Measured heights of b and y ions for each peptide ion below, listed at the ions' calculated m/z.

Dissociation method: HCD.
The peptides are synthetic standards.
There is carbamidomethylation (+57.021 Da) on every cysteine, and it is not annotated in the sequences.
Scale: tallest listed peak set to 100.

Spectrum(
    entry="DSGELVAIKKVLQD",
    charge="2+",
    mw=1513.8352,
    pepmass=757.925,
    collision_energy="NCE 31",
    productMz=[203.066, 260.088, 262.103, 375.187, 389.130, 457.787, 502.214, 507.321, 563.863, 570.835, 601.283, 602.351, 628.385, 656.895, 672.320, 691.406, 700.411, 730.446, 785.404, 843.530, 914.567, 1013.635, 1041.594, 1126.719, 1140.662, 1253.746],
    ab=[13, 10, 32, 16, 100, 10, 65, 16, 26, 6, 29, 29, 3, 13, 23, 13, 39, 52, 10, 32, 84, 39, 10, 13, 16, 16],
    label=["b2", "b3", "y2", "y3", "b4", "y8^2", "b5", "y9^2", "y10^2", "b11^2", "b6", "y5", "y11^2", "y12^2", "b7", "b13^2", "y13^2", "y6", "b8", "y7", "y8", "y9", "b10", "y10", "b11", "b12"]
)

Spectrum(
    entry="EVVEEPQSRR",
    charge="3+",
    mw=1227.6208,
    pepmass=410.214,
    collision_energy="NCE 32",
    productMz=[175.119, 229.118, 322.185, 386.707, 418.252, 451.228, 500.762, 546.311, 550.296, 643.363],
    ab=[10, 16, 66, 44, 2, 100, 90, 1, 4, 7],
    label=["y1", "b2", "y5^2", "y6^2", "y3", "y7^2", "y8^2", "y4", "y9^2", "y5"]
)

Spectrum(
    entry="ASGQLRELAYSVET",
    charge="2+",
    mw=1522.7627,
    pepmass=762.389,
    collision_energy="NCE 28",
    productMz=[120.066, 159.076, 249.108, 344.156, 348.177, 428.238, 435.209, 457.241, 463.756, 545.288, 588.804, 598.272, 613.342, 638.338, 669.309, 702.859, 742.384, 855.468, 926.505, 1067.537, 1089.569, 1176.601, 1180.621, 1275.669, 1404.712],
    ab=[14, 5, 58, 7, 14, 12, 14, 2, 27, 29, 51, 7, 7, 7, 3, 8, 10, 53, 85, 3, 100, 69, 2, 93, 3],
    label=["y1", "b2", "y2", "b4", "y3", "b8^2", "y4", "b5", "b9^2", "b10^2", "b11^2", "y5", "b6", "b12^2", "y6", "b13^2", "b7", "b8", "b9", "y9", "b10", "b11", "y10", "b12", "b13"]
)

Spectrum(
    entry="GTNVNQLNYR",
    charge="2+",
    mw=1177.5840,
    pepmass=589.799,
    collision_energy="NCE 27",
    productMz=[159.076, 175.119, 273.119, 338.182, 372.188, 404.209, 452.225, 486.231, 510.765, 565.309, 614.289, 693.368, 727.373, 807.411, 906.479, 1004.480, 1020.522],
    ab=[6, 10, 25, 15, 12, 2, 28, 3, 5, 32, 2, 31, 2, 100, 20, 2, 9],
    label=["b2", "y1", "b3", "y2", "b4", "y6^2", "y3", "b5", "y8^2", "y4", "b6", "y5", "b7", "y6", "y7", "b9", "y8"]
)

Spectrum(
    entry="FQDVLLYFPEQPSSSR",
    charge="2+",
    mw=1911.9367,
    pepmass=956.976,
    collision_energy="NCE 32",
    productMz=[175.119, 262.151, 276.134, 349.183, 391.161, 436.215, 490.230, 533.268, 603.314, 661.326, 716.398, 790.369, 879.461, 887.422, 1034.490, 1197.553, 1310.638, 1423.722, 1522.790, 1637.817],
    ab=[5, 3, 31, 2, 66, 1, 14, 32, 9, 19, 4, 3, 1, 100, 82, 86, 49, 34, 5, 9],
    label=["y1", "y2", "b2", "y3", "b3", "y4", "b4", "y5", "b5", "y6", "b6", "y7", "b7", "y8", "y9", "y10", "y11", "y12", "y13", "y14"]
)

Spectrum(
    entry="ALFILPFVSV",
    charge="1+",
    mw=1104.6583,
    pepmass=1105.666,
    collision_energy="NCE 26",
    productMz=[185.128, 304.187, 332.197, 445.281, 451.255, 548.308, 558.365, 655.418, 661.392, 774.476, 802.486, 901.555, 988.587],
    ab=[1, 5, 32, 67, 1, 100, 29, 5, 19, 3, 6, 19, 4],
    label=["b2", "y3", "b3", "b4", "y4", "y5", "b5", "b6", "y6", "y7", "b7", "b8", "b9"]
)

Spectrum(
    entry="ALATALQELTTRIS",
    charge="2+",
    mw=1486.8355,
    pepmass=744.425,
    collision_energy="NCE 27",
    productMz=[185.128, 219.134, 256.166, 357.213, 375.235, 428.250, 474.261, 476.283, 530.803, 541.334, 577.330, 616.846, 635.362, 652.364, 669.393, 690.414, 691.904, 798.436, 819.457, 911.520, 947.516, 1012.567, 1060.600, 1113.615, 1131.637, 1232.684, 1269.716, 1303.722],
    ab=[63, 13, 39, 42, 26, 53, 4, 36, 6, 29, 68, 5, 43, 7, 12, 42, 5, 16, 68, 15, 100, 6, 74, 2, 40, 29, 11, 22],
    label=["b2", "y2", "b3", "b4", "y3", "b5", "y8^2", "y4", "y9^2", "b6", "y5", "y11^2", "b12^2", "y12^2", "b7", "y6", "b13^2", "b8", "y7", "b9", "y8", "b10", "y9", "b11", "y10", "y11", "b12", "y12"]
)

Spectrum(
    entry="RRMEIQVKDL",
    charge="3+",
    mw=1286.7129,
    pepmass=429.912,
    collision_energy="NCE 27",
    productMz=[132.102, 247.129, 287.150, 343.692, 375.224, 407.721, 444.250, 457.255, 474.292, 521.303, 578.816, 602.351, 814.435, 913.504],
    ab=[31, 24, 7, 3, 4, 43, 3, 30, 2, 100, 41, 2, 4, 1],
    label=["y1", "y2", "b4^2", "b5^2", "y3", "b6^2", "b3", "b7^2", "y4", "b8^2", "b9^2", "y5", "b6", "b7"]
)

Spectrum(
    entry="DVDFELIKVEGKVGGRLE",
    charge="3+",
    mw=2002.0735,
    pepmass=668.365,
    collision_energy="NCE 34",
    productMz=[148.060, 215.103, 261.145, 315.682, 330.130, 379.730, 408.240, 472.762, 474.267, 477.198, 522.296, 531.289, 586.343, 606.241, 630.357, 642.885, 699.427, 719.325, 758.452, 763.949, 765.414, 815.473, 832.409, 837.483, 894.996, 944.516, 1043.584, 1059.572, 1171.679, 1188.615, 1284.763],
    ab=[12, 62, 3, 2, 64, 4, 14, 5, 8, 6, 10, 72, 61, 9, 64, 37, 46, 10, 10, 49, 2, 44, 4, 42, 100, 50, 49, 3, 30, 2, 8],
    label=["y1", "b2", "y2", "y6^2", "b3", "y7^2", "y8^2", "y9^2", "y4", "b4", "y10^2", "y5", "y11^2", "b5", "y6", "y12^2", "y13^2", "b6", "y7", "y14^2", "b14^2", "y8", "b7", "y15^2", "y16^2", "y9", "y10", "b9", "y11", "b10", "y12"]
)

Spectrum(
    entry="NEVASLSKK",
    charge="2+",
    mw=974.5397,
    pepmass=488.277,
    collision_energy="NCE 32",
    productMz=[147.113, 244.093, 275.208, 317.200, 343.161, 362.240, 414.198, 431.256, 475.324, 562.356, 633.393, 732.461, 861.504],
    ab=[7, 75, 8, 3, 22, 14, 3, 4, 7, 26, 100, 81, 9],
    label=["y1", "b2", "y2", "y6^2", "b3", "y3", "b4", "y8^2", "y4", "y5", "y6", "y7", "y8"]
)